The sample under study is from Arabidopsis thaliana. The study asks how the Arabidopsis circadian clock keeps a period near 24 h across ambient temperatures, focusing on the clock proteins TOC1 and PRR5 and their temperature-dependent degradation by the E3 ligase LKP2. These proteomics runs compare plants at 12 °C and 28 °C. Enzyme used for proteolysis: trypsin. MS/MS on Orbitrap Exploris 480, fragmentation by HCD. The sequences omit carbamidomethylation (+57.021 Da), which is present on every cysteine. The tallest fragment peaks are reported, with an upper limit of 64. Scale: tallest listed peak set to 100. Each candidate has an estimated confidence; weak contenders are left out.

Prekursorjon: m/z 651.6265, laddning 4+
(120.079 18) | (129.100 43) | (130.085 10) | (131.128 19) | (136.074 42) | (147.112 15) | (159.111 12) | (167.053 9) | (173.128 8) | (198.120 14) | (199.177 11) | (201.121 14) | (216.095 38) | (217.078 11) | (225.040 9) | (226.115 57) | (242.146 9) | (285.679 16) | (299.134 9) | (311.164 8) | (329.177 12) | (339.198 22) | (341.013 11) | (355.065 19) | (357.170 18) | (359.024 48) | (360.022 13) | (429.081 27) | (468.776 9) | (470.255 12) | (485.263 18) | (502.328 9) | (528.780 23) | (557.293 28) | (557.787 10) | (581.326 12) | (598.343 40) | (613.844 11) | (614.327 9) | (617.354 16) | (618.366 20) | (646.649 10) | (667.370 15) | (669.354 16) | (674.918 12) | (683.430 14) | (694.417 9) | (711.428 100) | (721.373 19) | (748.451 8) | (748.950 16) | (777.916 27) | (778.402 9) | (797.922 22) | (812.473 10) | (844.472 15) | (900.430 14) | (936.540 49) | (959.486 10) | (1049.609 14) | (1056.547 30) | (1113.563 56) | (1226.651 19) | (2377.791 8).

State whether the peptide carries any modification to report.
The answer is no.

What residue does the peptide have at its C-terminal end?
Lysine, written K.

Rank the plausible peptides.
KLQDILPQIISQLGPDNLDNLKK
Estimated probability: 0.99

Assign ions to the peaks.
y(1)-H2O (129.100); y(1)-NH3 (130.085); y(1) (147.112); internal ISQ-H2O (311.164); internal ISQ (329.177); internal LPQ (339.198); internal LQD (357.170); b(8)++ (468.776); internal LQDI (470.255); b(4) (485.263); y(4) (502.328); y(9)++ (528.780); y(10)++ (557.293); b(5)-NH3 (581.326); b(5) (598.343); y(11)++ (613.844); y(5) (617.354); internal PQIISQ (667.370); y(12)-NH3++ (669.354); b(6)-NH3 (694.417); b(6) (711.428); y(13)++ (721.373); y(14)++ (777.916); y(7) (844.472); b(8) (936.540); y(8) (959.486); b(9) (1049.609); y(9) (1056.547); y(10) (1113.563); y(11) (1226.651)

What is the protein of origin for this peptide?
Nascent polypeptide-associated complex subunit beta (At1g73230, Q9CAT7), residues 92 to 114.